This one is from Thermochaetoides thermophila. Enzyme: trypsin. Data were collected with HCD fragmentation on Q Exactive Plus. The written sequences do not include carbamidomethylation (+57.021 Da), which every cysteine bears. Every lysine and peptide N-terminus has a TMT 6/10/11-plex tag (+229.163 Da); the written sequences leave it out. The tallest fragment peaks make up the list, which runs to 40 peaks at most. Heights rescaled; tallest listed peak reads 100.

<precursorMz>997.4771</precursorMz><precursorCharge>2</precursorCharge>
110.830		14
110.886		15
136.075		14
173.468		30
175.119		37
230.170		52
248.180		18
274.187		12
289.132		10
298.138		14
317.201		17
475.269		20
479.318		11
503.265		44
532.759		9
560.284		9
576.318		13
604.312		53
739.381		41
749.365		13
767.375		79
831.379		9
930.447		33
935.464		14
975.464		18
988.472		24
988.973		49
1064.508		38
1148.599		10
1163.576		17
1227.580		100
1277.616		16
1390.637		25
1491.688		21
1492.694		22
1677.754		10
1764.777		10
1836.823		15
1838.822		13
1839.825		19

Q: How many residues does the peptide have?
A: A total of 15 residues.

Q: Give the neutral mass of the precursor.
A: 1992.940 Da, from (m/z − 1.00728) × 2.

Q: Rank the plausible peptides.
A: SGETYPAEVNYTFMR (99%)

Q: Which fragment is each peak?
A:
1227.580 y10+
767.375 b5+
604.312 b4+
230.170 whole tag
988.973 precursor-H2O++ 13C
503.265 b3+
739.381 a5+
1064.508 b8+
175.119 y1+
930.447 y7+
1390.637 y11+
988.472 precursor-H2O++
1492.694 y12+ 13C
1491.688 y12+
475.269 a3+
1163.576 b9+
317.201 b1+
1277.616 b10+
935.464 b7+
136.075 Imm-Y
298.138 internal-PAE
576.318 a4+
749.365 b5-H2O+
289.132 y2-NH3+
1677.754 y14+
831.379 y6+

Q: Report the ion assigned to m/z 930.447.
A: The annotation at m/z 930.447 is y7+, which stands for the last 7 residues (VNYTFMR), charge 1+.

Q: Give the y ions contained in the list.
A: y1, y6, y7, y10, y11, y12 and y14.

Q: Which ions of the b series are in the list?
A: b1, b3, b4, b5, b7, b8, b9 and b10.